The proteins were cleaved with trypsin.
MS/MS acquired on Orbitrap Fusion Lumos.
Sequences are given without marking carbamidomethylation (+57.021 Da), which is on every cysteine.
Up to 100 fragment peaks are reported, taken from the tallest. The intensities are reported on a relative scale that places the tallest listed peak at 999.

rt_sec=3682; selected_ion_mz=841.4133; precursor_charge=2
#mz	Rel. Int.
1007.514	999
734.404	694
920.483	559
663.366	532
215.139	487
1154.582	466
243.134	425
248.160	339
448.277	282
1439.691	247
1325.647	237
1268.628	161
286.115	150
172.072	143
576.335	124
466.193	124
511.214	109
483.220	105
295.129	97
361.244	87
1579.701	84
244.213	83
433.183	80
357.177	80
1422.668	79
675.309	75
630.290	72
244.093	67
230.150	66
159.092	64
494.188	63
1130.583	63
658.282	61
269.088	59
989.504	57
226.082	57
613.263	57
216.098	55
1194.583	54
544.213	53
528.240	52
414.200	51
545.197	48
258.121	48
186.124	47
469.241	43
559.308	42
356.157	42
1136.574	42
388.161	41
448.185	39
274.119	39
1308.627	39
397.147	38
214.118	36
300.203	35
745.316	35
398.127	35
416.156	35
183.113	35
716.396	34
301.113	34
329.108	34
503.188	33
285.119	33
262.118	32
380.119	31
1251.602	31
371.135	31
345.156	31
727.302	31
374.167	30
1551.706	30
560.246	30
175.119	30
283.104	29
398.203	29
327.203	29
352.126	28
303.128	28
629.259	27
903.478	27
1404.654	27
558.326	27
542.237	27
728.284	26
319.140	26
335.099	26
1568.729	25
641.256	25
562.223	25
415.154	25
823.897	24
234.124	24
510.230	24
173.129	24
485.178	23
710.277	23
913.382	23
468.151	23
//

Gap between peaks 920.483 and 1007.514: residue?
Observed 87.031, residue mass 87.032, matched to serine (S).

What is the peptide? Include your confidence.
LENGNFSWASQSITK (very high)

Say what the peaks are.
  159.09 immonium W
  172.07 internal-NG
  215.14 a2
  216.10 internal-SQ
  226.08 internal-EN-H2O
  230.15 y2-H2O
  234.12 internal-NF-CO
  243.13 b2
  244.09 internal-EN
  248.16 y2
  262.12 internal-NF
  274.12 internal-SW
  283.10 internal-ENG-H2O
  285.12 internal-SQS-H2O
  286.12 internal-NGN
  301.11 internal-ENG
  303.13 internal-SQS
  319.14 internal-GNF
  345.16 internal-SWA
  357.18 b3
  361.24 y3
  374.17 internal-ASQS
  414.20 b4
  415.15 internal-ENGN
  433.18 internal-NGNF
  448.28 y4
  510.23 b5-H2O
  511.21 b5-NH3
  528.24 b5
  558.33 y5-H2O
  559.31 y5-NH3
  576.34 y5
  658.28 b6-NH3
  663.37 y6
  675.31 b6
  716.40 y7-H2O
  734.40 y7
  745.32 b7-NH3
  920.48 y8
  989.50 y9-H2O
  1007.51 y9
  1136.57 y10-H2O
  1154.58 y10
  1251.60 y11-NH3
  1268.63 y11
  1308.63 y12-NH3
  1325.65 y12
  1422.67 y13-NH3
  1439.69 y13
  1551.71 y14-NH3
  1568.73 y14